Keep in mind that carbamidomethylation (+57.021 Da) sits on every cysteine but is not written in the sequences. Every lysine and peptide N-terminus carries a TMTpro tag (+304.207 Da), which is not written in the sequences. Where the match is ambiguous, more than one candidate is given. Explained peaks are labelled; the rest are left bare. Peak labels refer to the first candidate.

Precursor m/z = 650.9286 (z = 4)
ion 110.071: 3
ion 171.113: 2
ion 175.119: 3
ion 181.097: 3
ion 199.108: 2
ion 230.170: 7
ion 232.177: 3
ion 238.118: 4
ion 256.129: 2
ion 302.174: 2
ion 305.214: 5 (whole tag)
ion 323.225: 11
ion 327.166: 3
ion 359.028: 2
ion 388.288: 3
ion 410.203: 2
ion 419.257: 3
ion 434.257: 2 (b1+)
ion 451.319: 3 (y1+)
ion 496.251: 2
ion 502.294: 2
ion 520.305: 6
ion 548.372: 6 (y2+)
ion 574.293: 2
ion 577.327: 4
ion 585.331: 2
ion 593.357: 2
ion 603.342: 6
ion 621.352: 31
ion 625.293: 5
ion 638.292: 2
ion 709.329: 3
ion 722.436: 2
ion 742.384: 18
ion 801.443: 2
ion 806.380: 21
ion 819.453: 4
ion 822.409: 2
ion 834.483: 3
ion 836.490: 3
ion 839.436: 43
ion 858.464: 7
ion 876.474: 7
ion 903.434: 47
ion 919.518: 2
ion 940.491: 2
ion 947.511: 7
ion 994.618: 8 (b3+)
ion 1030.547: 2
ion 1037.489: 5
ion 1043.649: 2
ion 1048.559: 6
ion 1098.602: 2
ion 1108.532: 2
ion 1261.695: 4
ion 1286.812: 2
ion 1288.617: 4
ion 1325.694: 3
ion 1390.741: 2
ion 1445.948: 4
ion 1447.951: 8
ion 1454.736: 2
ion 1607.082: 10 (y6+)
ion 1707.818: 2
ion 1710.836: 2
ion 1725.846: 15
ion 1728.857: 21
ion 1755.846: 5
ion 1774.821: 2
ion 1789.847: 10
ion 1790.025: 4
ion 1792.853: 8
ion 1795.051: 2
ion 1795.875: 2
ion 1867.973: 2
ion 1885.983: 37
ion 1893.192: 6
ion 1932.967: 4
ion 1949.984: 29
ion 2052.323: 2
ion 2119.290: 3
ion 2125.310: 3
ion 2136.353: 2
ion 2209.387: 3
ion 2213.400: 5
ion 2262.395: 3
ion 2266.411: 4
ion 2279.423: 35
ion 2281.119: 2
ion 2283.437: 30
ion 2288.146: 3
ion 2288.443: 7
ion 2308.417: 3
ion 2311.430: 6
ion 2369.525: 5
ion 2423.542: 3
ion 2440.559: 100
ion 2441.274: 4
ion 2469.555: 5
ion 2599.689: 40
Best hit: EQKPPKKPK (confidence 90%)
PTMs: only the fixed ones
Explained intensity: 4%
Observed mass: 2599.685 Da
Apparently also in the isolation window: NTTPTGATPPAGM[Oxidation]ASTR/3 at m/z 651.00, with y1+ 175.119, b2+ 520.305, b3+ 621.352, y6+ 638.292, y7+ 709.329, y8+ 806.380, b5+ 819.453, b6+ 876.474, y9+ 903.434, b7+ 947.511, b8+ 1048.559

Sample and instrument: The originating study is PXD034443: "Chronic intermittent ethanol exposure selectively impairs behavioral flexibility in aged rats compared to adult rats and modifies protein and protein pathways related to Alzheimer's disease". The sample under study is from Rattus norvegicus. Sample details: material: hippocampus; time: aged (70 weeks old at start); tmt mix: ethanol gavage and water gavage rats; fraction: 21. The enzyme used for digestion was trypsin. Acquisition was done on Q Exactive HF.